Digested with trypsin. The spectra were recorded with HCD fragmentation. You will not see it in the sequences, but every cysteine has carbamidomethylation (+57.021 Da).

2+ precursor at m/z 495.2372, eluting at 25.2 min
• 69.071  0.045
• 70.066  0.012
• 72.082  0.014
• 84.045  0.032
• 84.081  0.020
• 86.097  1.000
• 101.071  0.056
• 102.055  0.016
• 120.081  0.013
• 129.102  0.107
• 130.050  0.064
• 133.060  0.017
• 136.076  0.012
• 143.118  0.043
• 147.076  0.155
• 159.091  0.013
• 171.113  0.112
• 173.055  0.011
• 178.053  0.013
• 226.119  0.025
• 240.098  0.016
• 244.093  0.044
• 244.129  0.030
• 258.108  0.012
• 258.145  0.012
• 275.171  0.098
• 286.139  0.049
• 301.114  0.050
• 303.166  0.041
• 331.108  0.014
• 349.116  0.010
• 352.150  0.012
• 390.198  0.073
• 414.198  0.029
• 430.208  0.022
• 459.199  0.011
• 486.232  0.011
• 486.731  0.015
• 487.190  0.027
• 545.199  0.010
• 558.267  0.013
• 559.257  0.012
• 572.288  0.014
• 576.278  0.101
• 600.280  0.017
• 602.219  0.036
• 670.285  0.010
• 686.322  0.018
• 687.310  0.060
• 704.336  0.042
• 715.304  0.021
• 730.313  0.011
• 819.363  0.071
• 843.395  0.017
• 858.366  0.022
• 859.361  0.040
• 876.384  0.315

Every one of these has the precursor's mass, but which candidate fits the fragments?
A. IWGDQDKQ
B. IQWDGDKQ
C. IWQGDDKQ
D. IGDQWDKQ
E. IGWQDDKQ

The answer is D. Matched b and y ions by option: 7 for A, 7 for B, 7 for C, 13 for D and 9 for E.

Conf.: confident, 99%
Labelled peaks:
* 84.045 = imm. Q-NH3
* 84.081 = imm. K-NH3
* 86.097 = imm. L/I
* 101.071 = imm. Q
* 130.050 = y1-NH3
* 143.118 = a2
* 147.076 = y1
* 159.091 = imm. W
* 171.113 = b2
* 173.055 = internal-GD
* 244.093 = internal-DQ
* 244.129 = internal-DK
* 258.145 = a3
* 275.171 = y2
* 286.139 = b3
* 301.114 = internal-GDQ
* 390.198 = y3
* 414.198 = b4
* 430.208 = internal-WDK
* 486.232 = parent-H2O++
* 487.190 = internal-GDQW
* 545.199 = internal-DQWD
* 558.267 = y4-H2O
* 576.278 = y4
* 600.280 = b5
* 686.322 = y5-H2O
* 687.310 = y5-NH3
* 704.336 = y5
* 715.304 = b6
* 819.363 = y6
* 843.395 = b7
* 858.366 = y7-H2O
* 859.361 = y7-NH3
* 876.384 = y7